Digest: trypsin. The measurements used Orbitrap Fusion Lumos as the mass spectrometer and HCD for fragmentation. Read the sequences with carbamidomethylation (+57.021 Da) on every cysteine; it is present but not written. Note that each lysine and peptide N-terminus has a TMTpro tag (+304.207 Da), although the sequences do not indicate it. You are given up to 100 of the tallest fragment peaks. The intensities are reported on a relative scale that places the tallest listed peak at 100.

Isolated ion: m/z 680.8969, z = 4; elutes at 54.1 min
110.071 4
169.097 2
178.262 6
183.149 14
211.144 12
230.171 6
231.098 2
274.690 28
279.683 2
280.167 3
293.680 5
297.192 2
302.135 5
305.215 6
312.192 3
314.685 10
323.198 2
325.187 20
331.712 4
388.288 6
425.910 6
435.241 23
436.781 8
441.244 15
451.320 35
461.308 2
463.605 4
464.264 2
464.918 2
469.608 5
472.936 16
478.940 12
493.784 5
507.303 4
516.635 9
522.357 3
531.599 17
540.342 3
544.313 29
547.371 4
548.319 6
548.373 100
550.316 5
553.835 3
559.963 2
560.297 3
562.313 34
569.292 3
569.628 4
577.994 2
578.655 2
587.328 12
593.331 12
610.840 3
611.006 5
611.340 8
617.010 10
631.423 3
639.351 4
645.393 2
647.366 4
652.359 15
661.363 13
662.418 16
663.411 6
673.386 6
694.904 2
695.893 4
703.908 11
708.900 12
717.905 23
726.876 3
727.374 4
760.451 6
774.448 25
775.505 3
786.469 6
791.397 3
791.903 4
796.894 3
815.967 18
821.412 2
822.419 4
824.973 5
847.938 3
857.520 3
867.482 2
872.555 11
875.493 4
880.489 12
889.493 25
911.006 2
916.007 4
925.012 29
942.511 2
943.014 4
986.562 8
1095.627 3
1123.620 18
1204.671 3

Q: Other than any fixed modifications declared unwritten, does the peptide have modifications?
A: None to report.

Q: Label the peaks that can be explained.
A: 451.320 y1, 548.373 y2, 274.690 y2^2, 662.418 y3, 331.712 y3^2, 775.505 y4, 872.555 y5, 436.781 y5^2, 631.423 b3, 857.520 b5, 986.562 b6, 493.784 b6^2, 1123.620 b7, 562.313 b7^2, 610.840 b8^2, 661.363 b9^2, 441.244 b9^3, 717.905 b10^2, 478.940 b10^3, 774.448 b11^2, 516.635 b11^3, 824.973 b12^2, 550.316 b12^3, 889.493 b13^2, 593.331 b13^3, 925.012 b14^2, 617.010 b14^3, 645.393 y3-17, 323.198 y3-17^2, 652.359 b9-18^2, 708.900 b10-18^2, 815.967 b12-18^2, 880.489 b13-18^2, 916.007 b14-18^2, 1095.627 a7, 169.097 internal AP, 183.149 internal PL-28, 211.144 internal PL, 231.098 internal TE, 302.135 internal TEA, 312.192 internal PTL, 325.187 internal PLN, 110.071 immonium H, 305.215 tag ion

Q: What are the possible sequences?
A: RVAPEEHPTLLTEAPLNPK
Reliability: firm, 99%